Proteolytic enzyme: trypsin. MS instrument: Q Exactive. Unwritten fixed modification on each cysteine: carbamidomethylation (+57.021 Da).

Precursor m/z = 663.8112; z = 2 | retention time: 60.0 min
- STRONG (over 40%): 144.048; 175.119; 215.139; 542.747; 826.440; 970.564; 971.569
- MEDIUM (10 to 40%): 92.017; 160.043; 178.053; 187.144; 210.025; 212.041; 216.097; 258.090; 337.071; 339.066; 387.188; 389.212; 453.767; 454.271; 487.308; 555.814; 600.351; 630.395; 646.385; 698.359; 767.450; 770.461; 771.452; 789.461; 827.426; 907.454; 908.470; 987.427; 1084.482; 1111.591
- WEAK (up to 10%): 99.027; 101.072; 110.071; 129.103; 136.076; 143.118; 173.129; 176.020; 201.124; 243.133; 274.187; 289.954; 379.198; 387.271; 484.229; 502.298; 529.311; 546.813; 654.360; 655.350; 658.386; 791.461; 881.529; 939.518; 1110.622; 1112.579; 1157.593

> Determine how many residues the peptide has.
11 residues in total.

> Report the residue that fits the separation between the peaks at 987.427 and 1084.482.
Gap 97.055: proline (P), residue mass 97.053.

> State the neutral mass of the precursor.
1325.608 Da, i.e. (m/z − 1.00728) × 2.

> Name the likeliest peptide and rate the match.
ELPCETLDGHR, high, 98%

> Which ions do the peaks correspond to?
110.071: imm H | 175.119: y(1) | 215.139: a(2) | 243.133: b(2) | 387.188: internal TLDG | 484.229: y(4) | 542.747: y(9)^2 | 698.359: y(6) | 987.427: y(8) | 1084.482: y(9)
Likely also present: TNTELHKDLVR, charge 2, m/z 663.36; its peaks: 216.097: b(2) | 274.187: y(2) | 387.271: y(3) | 502.298: y(4) | 630.395: y(5) | 767.450: y(6) | 1110.622: y(9)